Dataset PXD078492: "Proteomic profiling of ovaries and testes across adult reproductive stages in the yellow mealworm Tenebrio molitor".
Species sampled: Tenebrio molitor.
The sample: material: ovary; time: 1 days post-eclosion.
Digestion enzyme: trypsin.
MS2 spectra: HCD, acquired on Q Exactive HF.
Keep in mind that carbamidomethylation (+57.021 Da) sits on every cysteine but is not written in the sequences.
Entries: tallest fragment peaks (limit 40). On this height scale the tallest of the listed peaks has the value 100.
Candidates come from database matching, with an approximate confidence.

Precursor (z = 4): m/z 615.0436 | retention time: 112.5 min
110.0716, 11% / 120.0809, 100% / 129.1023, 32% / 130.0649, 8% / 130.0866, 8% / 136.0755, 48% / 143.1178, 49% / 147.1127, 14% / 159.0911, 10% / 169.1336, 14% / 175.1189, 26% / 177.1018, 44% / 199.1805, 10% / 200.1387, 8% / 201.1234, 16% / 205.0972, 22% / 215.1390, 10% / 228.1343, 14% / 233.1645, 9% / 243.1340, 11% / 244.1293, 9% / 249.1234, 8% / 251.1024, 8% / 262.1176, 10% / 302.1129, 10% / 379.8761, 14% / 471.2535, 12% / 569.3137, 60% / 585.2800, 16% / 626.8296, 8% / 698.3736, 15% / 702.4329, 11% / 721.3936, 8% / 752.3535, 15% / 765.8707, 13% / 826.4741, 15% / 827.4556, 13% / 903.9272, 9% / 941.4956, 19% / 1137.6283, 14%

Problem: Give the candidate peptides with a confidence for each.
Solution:
1) GFGFIEFEDYDPVDKICLHR [99%]

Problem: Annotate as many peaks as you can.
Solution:
mz,ion
175.1189,y(1)
698.3736,y(5)
826.4741,y(6)
941.4956,y(7)
471.2535,y(7)++
1137.6283,y(9)
569.3137,y(9)++
379.8761,y(9)+++
626.8296,y(10)++
765.8707,y(12)++
903.9272,y(14)++
205.0972,b(2)
262.1176,b(3)
177.1018,a(2)
215.1390,internal-IE-CO
243.1340,internal-IE
244.1293,internal-DK
110.0716,immonium H
120.0809,immonium F
136.0755,immonium Y

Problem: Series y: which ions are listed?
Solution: y1, y5, y6, y7, y9, y10, y12 and y14.

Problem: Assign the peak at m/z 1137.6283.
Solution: Peak m/z 1137.6283 -> y(9): the last 9 residues (PVDKICLHR), charge 1+.